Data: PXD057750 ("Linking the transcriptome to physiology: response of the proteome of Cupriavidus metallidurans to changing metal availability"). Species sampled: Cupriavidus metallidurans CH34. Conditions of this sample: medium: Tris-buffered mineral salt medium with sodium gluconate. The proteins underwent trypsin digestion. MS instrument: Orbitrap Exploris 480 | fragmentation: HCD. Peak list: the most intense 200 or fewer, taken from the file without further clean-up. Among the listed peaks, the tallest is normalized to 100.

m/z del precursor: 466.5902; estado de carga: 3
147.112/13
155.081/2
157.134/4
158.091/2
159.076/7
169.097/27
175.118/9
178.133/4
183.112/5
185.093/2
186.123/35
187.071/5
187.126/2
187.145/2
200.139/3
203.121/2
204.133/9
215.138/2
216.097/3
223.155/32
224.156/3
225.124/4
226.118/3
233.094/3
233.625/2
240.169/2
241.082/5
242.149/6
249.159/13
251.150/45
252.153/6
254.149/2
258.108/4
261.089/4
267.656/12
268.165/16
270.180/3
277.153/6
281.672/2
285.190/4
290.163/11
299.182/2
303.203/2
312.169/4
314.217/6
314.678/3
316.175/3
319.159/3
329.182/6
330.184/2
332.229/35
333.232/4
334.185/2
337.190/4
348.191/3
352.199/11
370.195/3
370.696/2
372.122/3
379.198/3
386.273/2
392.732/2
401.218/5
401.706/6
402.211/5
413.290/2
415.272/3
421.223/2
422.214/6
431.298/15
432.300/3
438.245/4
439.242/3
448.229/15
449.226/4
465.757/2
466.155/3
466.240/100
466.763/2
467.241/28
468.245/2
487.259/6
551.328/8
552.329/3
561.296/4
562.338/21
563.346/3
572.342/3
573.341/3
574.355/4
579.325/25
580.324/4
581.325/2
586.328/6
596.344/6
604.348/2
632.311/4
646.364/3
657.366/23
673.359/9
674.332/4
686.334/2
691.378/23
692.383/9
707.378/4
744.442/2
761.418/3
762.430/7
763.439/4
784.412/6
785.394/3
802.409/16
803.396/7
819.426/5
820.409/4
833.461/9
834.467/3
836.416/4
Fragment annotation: y1+ at 147.112, y2+ at 332.229, y3+ at 431.298, y4+ at 562.338, y4++ at 281.672, y5+ at 691.378, y6+ at 819.426, b2+ at 251.150, b3+ at 352.199, b4++ at 233.625, b5+ at 579.325, b5++ at 290.163, b6+ at 707.378, b7+ at 836.416, y2-H2O+ at 314.217, y5-H2O+ at 673.359, y5-H2O++ at 337.190, y6-NH3+ at 802.409, y6-H2O++ at 401.218, y6-NH3++ at 401.706, b3-H2O+ at 334.185, b4-H2O+ at 448.229, a2+ at 223.155, a5+ at 551.328, int(IT-CO) at 187.145, int(IT) at 215.138, int(TN) at 216.097, int(EM-CO) at 233.094, int(LQ) at 242.149, int(QE) at 258.108, int(EM) at 261.089, int(VK(+57.02)) at 285.190, int(ITN) at 329.182, a2+ isotope at 224.156, b2+ isotope at 252.153, int(ITN) isotope at 330.184, y2+ isotope at 333.232, y6-NH3++ isotope at 402.211, y3+ isotope at 432.300, a5+ isotope at 552.329, y4+ isotope at 563.346, b5+ isotope at 580.324, b5+ 2nd isotope at 581.325, y5+ isotope at 692.383
Putative IDs:
* HITNLQEMVK(+57.02)K, 35%
* HITNLQEMVKK(+57.02), 35%
* other, 30%
The peaks do not settle the modification site.